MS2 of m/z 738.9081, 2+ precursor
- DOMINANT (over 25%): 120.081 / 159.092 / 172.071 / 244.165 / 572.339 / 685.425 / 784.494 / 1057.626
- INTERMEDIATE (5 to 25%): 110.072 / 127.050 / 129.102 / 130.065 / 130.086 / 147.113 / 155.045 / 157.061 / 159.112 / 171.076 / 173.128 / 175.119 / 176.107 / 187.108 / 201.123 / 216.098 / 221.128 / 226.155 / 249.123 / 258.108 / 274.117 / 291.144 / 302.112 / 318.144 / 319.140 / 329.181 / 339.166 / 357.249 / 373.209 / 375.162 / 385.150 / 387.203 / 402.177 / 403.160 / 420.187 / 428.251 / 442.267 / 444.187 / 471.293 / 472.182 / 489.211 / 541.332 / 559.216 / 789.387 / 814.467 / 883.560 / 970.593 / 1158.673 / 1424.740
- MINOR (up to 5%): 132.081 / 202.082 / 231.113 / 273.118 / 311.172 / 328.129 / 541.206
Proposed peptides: {"GNFTSSVVITNLPK": 0.99}
PTMs: none
Calculated mass: 1475.7984 Da
Precursor mass error: +2.2 ppm
Share of listed intensity explained: 73%
Bonds covered: 12 of 13
Organism: Drosophila melanogaster
Measured neutral mass: 1475.802 Da
Order not fixed by the main ion series: G1-N2
Assignments:
* 120.081 = immonium F
* 129.102 = y1-H2O+
* 130.086 = y1-NH3+
* 147.113 = y1+
* 155.045 = b2-NH3+
* 159.112 = int. SV-CO
* 172.071 = b2+
* 187.108 = int. SV
* 216.098 = int. TN
* 221.128 = int. FT-CO
* 226.155 = y2-H2O+
* 231.113 = int. FT-H2O
* 244.165 = y2+
* 249.123 = int. FT
* 291.144 = a3+
* 302.112 = b3-NH3+
* 311.172 = int. ITN-H2O
* 319.140 = b3+
* 329.181 = int. ITN
* 357.249 = y3+
* 373.209 = int. SSVV
* 402.177 = b4-H2O+
* 403.160 = b4-NH3+
* 420.187 = b4+
* 428.251 = int. VITN
* 442.267 = int. ITNL
* 471.293 = y4+
* 489.211 = b5-H2O+
* 572.339 = y5+
* 685.425 = y6+
* 784.494 = y7+
* 883.560 = y8+
* 970.593 = y9+
* 1057.626 = y10+
* 1158.673 = y11+

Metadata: The biological source of the sample is Drosophila melanogaster. The digestion used trypsin. Setup: Q Exactive, HCD.